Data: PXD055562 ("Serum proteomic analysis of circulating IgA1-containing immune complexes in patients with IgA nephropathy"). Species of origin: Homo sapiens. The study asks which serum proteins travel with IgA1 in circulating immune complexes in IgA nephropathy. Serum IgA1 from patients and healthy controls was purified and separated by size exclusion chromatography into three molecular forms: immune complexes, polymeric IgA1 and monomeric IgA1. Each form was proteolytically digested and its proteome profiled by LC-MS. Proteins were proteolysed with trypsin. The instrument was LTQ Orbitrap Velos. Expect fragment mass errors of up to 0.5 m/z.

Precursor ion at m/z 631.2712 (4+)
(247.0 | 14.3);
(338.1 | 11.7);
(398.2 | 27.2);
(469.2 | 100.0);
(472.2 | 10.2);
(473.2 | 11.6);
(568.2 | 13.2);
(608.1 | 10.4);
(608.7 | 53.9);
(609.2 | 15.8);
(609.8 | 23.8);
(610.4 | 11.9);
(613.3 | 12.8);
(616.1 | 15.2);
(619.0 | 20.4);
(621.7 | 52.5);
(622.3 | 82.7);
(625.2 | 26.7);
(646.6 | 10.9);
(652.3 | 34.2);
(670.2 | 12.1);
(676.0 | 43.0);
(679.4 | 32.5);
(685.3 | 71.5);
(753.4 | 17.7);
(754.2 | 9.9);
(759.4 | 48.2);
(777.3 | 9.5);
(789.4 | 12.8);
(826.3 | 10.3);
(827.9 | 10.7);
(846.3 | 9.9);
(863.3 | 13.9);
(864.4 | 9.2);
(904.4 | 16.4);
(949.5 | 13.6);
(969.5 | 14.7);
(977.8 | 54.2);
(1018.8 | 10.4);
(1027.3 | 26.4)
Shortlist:
#1 FGFCPM(+15.99)AAHEEICTTNEGVMYR (highly likely, 85%)
Chemical formula: C108H160N28O34S4
Monoisotopic mass: 2521.0535 Da
Cleavages seen: 8 of 21
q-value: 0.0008
From protein: Fibronectin (FN1, P02751)
Residues: 458-479
Protein's organism: Homo sapiens
Observed mass: 2521.056 Da
Order taken from the database: F1-M6, A7-E11, I12-T14, N16-E17, Y21-R22
Explained peaks:
(247.0 | 14.3) [n/a];
(338.1 | 11.7) [y2];
(398.2 | 27.2) [n/a];
(469.2 | 100.0) [y3];
(472.2 | 10.2) [n/a];
(473.2 | 11.6) [n/a];
(568.2 | 13.2) [y4];
(608.1 | 10.4) [n/a];
(608.7 | 53.9) [y16+++];
(609.2 | 15.8) [n/a];
(609.8 | 23.8) [n/a];
(610.4 | 11.9) [n/a];
(613.3 | 12.8) [n/a];
(616.1 | 15.2) [n/a];
(619.0 | 20.4) [b11++];
(621.7 | 52.5) [n/a];
(622.3 | 82.7) [n/a];
(625.2 | 26.7) [y5];
(646.6 | 10.9) [n/a];
(652.3 | 34.2) [n/a];
(670.2 | 12.1) [n/a];
(676.0 | 43.0) [n/a];
(679.4 | 32.5) [n/a];
(685.3 | 71.5) [n/a];
(753.4 | 17.7) [n/a];
(754.2 | 9.9) [n/a];
(759.4 | 48.2) [n/a];
(777.3 | 9.5) [b14++];
(789.4 | 12.8) [n/a];
(826.3 | 10.3) [n/a];
(827.9 | 10.7) [b15++];
(846.3 | 9.9) [n/a];
(863.3 | 13.9) [n/a];
(864.4 | 9.2) [n/a];
(904.4 | 16.4) [n/a];
(949.5 | 13.6) [b17++];
(969.5 | 14.7) [y8];
(977.8 | 54.2) [b18++];
(1018.8 | 10.4) [n/a];
(1027.3 | 26.4) [b19++]